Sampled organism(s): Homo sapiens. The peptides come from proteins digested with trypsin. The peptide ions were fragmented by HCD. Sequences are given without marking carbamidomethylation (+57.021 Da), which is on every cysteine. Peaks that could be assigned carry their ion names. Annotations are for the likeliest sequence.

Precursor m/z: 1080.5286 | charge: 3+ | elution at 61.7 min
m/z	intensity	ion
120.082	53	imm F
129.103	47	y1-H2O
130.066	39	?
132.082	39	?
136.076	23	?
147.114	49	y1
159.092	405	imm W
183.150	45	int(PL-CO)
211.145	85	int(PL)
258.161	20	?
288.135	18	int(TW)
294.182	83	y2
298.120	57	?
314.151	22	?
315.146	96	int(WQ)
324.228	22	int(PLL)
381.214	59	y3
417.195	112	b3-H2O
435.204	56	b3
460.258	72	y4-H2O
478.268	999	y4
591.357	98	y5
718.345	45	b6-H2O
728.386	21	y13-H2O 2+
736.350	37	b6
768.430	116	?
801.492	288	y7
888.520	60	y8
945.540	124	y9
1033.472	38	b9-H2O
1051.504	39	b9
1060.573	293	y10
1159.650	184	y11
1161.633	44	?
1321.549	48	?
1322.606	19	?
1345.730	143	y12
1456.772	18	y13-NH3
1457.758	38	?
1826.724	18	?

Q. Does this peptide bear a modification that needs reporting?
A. None to report.

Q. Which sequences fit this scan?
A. FTWMGLSDLNQEGTWQWVDGSPLLPSFK
Estimated probability: 99%

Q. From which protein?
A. CD209 antigen (CD209, Q9NNX6), residues 313 to 340.

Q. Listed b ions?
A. b3, b6 and b9.

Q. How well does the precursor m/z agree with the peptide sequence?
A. Taking 1080.5217 as the calculated m/z, the error equals +6.4 ppm.